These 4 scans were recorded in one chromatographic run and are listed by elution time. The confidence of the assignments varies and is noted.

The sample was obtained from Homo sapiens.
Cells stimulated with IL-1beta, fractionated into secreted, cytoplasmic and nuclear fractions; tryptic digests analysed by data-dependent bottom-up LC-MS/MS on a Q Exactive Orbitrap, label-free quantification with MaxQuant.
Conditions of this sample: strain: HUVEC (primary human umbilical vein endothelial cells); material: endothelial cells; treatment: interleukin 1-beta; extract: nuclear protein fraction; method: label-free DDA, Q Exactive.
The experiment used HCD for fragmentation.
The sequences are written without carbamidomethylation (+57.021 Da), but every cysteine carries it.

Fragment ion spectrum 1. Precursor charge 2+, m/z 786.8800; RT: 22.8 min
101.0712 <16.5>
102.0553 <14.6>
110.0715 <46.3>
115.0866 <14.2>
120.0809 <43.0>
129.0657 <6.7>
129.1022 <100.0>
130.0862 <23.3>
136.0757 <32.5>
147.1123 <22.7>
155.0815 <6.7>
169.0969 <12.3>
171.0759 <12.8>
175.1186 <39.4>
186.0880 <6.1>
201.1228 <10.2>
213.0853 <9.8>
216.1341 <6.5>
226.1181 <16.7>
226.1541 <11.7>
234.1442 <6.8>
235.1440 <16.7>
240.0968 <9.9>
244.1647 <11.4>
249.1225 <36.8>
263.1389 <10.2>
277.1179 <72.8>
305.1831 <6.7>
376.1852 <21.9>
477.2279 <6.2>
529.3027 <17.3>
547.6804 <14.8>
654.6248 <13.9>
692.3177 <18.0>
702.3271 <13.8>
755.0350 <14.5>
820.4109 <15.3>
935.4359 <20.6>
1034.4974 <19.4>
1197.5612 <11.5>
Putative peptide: FEVYVDKSQGDASK (0.99)
PTMs: none; Mass error: -0.8 ppm; Intensity explained: 65%
Matched peaks: 101.0712 is immonium Q | 102.0553 is immonium E | 120.0809 is immonium F | 129.1022 is y1-H2O | 130.0862 is y1-NH3 | 136.0757 is immonium Y | 147.1123 is y1 | 186.0880 is internal-QG | 216.1341 is y2-H2O | 234.1442 is y2 | 235.1440 is internal-VY-CO | 249.1225 is a2 | 263.1389 is internal-VY | 277.1179 is b2 | 305.1831 is y3 | 376.1852 is b3 | 477.2279 is y5 | 692.3177 is y7 | 820.4109 is y8 | 935.4359 is y9 | 1034.4974 is y10 | 1197.5612 is y11

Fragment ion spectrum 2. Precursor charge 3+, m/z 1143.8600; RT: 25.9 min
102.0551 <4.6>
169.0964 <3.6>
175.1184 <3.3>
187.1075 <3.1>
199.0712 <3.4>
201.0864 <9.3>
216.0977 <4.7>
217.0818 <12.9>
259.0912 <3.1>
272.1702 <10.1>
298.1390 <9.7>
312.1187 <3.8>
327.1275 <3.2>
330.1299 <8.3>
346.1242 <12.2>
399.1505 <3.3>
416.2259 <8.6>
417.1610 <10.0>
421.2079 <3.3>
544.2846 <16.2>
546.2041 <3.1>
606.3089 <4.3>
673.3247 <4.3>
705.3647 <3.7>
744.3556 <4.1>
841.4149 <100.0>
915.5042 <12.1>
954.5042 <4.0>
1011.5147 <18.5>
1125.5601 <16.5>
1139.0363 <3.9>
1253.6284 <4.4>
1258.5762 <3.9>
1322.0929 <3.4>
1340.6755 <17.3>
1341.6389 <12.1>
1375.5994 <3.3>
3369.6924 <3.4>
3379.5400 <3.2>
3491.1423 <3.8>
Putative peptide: SEEAESQQQWDTSK[Acetyl]GEQVSQNGLPAEQGSPR (0.90)
PTMs: acetylation on K14; Mass error: +6.7 ppm; Intensity explained: 83%
Matched peaks: 102.0551 is immonium E | 169.0964 is internal-PA | 175.1184 is y1 | 187.1075 is internal-VS | 199.0712 is b2-H2O | 201.0864 is internal-EA | 216.0977 is internal-SQ | 217.0818 is b2 | 259.0912 is internal-EE | 272.1702 is y2 | 298.1390 is internal-PAE | 312.1187 is internal-EEA-H2O | 330.1299 is internal-EEA | 346.1242 is b3 | 399.1505 is b4-H2O | 416.2259 is y4 | 417.1610 is b4 | 421.2079 is y8^2 | 544.2846 is y5 | 546.2041 is b5 | 673.3247 is y6 | 744.3556 is y7 | 841.4149 is y8 | 954.5042 is y9 | 1011.5147 is y10 | 1125.5601 is y11 | 1253.6284 is y12 | 1340.6755 is y13

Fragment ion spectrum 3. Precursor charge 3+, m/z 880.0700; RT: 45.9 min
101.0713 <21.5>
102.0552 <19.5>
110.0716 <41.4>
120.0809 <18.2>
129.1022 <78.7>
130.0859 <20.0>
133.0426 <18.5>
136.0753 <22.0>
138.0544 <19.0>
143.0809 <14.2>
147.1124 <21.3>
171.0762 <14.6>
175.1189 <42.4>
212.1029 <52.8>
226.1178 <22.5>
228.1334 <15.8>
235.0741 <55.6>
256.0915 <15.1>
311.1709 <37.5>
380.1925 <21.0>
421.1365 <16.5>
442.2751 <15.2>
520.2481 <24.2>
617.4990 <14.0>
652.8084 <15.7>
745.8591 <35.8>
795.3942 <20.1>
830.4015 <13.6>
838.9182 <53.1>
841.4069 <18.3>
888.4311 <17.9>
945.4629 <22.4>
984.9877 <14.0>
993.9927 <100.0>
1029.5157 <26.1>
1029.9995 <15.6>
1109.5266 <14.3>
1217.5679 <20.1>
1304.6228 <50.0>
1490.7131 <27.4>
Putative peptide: M[Oxidation]SGECAPNVSVSVSTSHTTISGGGSRG (0.90)
PTMs: oxidation on M1; Mass error: +4.7 ppm; Intensity explained: 61%
Matched peaks: 102.0552 is immonium E | 110.0716 is immonium H | 133.0426 is immonium C(cam) | 171.0762 is b2-CH4SO | 212.1029 is internal-PN | 235.0741 is b2 | 311.1709 is internal-PNV | 421.1365 is b4 | 652.8084 is y14^2 | 745.8591 is y16^2 | 795.3942 is y17^2 | 830.4015 is y18-NH3^2 | 838.9182 is y18^2 | 945.4629 is y20^2 | 984.9877 is y21-H2O^2 | 993.9927 is y21^2 | 1029.5157 is y11 | 1109.5266 is y23^2 | 1217.5679 is y13 | 1304.6228 is y14 | 1490.7131 is y16

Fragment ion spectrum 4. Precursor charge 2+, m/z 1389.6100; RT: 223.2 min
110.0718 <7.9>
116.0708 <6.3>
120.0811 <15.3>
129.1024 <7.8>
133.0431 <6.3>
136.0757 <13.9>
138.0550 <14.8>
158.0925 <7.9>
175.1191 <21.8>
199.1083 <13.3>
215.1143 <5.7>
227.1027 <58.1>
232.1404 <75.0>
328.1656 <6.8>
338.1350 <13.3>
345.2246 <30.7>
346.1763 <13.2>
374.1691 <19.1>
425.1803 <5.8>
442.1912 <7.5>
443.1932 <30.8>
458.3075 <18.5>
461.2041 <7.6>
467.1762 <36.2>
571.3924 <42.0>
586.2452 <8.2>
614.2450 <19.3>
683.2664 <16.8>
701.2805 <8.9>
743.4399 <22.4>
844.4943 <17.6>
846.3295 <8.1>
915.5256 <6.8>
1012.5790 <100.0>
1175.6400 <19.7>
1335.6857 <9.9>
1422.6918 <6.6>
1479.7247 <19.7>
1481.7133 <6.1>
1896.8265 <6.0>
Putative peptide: Q[Deamidated]EPEFSYGCAEGSCYPATGDLLIGR (0.50); or QEPEFSYGCAEGSCYPATGDLLIGR with an M+1 precursor (0.50)
The 1 Da shift has two readings: isotope or deamidation.
Matched peaks (best match): 120.0811 is immonium F | 133.0431 is immonium C(cam) | 136.0757 is immonium Y | 158.0925 is y1-NH3 | 175.1191 is y1 | 199.1083 is internal-EP-CO | 215.1143 is y2-NH3 | 227.1027 is internal-EP | 232.1404 is y2 | 338.1350 is b3-H2O | 345.2246 is y3 | 374.1691 is internal-PEF | 442.1912 is internal-PATGD | 458.3075 is y4 | 461.2041 is internal-PEFS | 467.1762 is b4-H2O | 571.3924 is y5 | 614.2450 is b5-H2O | 701.2805 is b6-H2O | 743.4399 is y7 | 844.4943 is y8 | 915.5256 is y9 | 1012.5790 is y10 | 1175.6400 is y11 | 1422.6918 is y13 | 1479.7247 is y14